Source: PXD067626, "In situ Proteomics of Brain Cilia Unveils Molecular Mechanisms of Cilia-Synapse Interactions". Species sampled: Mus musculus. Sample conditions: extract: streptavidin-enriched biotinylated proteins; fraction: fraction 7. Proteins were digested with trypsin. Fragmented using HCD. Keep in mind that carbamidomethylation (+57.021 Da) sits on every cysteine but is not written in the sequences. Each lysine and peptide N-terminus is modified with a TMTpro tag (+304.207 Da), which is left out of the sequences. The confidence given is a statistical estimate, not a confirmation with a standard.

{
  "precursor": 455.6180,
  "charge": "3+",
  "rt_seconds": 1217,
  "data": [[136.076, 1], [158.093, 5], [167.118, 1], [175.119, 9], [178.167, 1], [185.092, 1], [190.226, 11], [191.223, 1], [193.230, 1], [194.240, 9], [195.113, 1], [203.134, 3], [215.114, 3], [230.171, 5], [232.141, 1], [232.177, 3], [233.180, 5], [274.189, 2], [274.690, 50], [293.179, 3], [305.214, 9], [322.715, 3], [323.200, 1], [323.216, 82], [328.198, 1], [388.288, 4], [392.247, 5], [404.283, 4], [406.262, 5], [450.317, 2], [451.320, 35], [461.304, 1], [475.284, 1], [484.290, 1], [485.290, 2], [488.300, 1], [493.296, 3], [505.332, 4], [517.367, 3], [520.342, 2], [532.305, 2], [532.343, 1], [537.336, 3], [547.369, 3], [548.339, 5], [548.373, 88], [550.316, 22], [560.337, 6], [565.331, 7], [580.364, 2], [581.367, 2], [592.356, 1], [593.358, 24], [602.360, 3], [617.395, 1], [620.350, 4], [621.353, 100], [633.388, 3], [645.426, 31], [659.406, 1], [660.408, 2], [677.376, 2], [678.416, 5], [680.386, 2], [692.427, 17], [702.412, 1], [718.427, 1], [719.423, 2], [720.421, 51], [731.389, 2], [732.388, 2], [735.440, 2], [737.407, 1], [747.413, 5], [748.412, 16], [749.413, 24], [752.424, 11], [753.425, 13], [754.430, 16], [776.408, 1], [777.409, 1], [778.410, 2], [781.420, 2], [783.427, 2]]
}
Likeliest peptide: TSGAVPPK (prob. 0.99)
Modifications: only the fixed ones; Chemical formula: C49[13C]14H107N11[15N]4O17; Calculated monoisotopic mass: 1363.8320 Da; Backbone bonds with an ion: 7 of 7; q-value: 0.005; Protein: Anaphase-promoting complex subunit 2 (Anapc2, Q8BZQ7); Order not shown by the fragments: none
Marked peaks: 167.118 -> internal PP-CO, 195.113 -> internal PP, 274.690 -> y2++, 305.214 -> tag ion, 323.216 -> y3++, 406.262 -> b1, 451.320 -> y1, 475.284 -> b2-H2O, 493.296 -> b2, 532.305 -> b3-H2O, 548.373 -> y2, 550.316 -> b3, 593.358 -> a4, 621.353 -> b4, 645.426 -> y3, 692.427 -> a5, 702.412 -> b5-H2O, 720.421 -> b5